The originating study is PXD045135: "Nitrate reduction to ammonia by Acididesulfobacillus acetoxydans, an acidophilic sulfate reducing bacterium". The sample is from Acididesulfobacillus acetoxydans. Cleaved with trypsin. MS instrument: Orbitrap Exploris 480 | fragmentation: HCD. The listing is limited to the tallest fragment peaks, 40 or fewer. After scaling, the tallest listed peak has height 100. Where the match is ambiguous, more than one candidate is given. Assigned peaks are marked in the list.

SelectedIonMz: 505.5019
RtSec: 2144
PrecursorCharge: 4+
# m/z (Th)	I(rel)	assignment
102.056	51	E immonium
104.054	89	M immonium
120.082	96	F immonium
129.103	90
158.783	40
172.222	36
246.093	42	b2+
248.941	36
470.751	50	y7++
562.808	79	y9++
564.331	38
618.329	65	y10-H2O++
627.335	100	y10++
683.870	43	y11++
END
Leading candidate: MNMEFIEAIHELEKER
Assignment confidence: 0.90
Other candidates: nothing close
Modified residues: none
Elemental formula: C87H139N23O28S2
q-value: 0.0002
Measured neutral mass: 2017.978 Da
Order not fixed by the main ion series: M1-N2, M3-F5, A8-I9, H10-R16